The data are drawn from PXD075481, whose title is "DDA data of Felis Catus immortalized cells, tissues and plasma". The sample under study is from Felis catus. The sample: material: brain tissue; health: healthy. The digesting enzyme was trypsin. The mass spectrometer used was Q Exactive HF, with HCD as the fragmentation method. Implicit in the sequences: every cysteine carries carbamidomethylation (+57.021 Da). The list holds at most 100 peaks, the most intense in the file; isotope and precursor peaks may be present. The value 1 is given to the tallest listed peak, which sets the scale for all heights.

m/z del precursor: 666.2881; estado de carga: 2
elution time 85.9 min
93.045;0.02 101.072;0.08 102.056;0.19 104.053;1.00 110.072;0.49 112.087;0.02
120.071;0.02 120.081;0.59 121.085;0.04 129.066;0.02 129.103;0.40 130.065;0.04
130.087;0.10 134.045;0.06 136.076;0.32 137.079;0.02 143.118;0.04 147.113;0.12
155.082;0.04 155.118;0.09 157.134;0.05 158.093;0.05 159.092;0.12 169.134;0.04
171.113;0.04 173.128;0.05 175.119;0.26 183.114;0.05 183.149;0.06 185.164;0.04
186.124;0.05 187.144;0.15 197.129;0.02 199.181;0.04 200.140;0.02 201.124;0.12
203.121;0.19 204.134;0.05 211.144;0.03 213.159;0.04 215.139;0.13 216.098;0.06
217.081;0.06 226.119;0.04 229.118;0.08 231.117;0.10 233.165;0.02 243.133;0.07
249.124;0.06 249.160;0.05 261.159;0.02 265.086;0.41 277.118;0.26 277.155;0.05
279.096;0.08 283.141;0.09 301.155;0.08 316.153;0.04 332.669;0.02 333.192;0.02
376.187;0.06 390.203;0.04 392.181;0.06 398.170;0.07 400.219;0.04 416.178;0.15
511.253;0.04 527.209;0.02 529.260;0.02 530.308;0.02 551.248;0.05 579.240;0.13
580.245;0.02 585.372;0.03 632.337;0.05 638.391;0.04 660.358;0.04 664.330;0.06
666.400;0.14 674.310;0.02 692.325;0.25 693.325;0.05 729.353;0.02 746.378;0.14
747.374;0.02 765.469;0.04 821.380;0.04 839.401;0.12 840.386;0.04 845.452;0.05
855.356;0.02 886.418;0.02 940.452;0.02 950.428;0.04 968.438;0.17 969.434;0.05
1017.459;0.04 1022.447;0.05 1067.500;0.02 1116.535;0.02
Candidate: DGKDYIFEVMD
Match probability: 99%
Runners-up: none
Explained intensity: 45%; Cleavages seen: 8 of 10; Protein match: Synapsin II (SYN2, A0ABI7WQI1); Protein positions: 384-394; Measured neutral mass: 1330.562 Da; Cleavage: one end was not made by the enzyme
Fragment annotation: 102.056 [Imm-E], 104.053 [Imm-M], 120.081 [Imm-F], 121.085 [Imm-F+i], 134.045 [y1], 136.076 [Imm-Y], 137.079 [Imm-Y+i], 265.086 [y2], 283.141 [b3-H2O], 301.155 [b3], 376.187 [int(FEV)], 390.203 [int(IFE)], 392.181 [int(DYI)], 398.170 [b4-H2O], 416.178 [b4], 551.248 [a5], 579.240 [b5], 580.245 [b5+i], 664.330 [a6], 674.310 [b6-H2O], 692.325 [b6], 693.325 [b6+i], 821.380 [b7-H2O], 839.401 [b7], 950.428 [b8-H2O], 968.438 [b8], 969.434 [b8+i], 1067.500 [b9]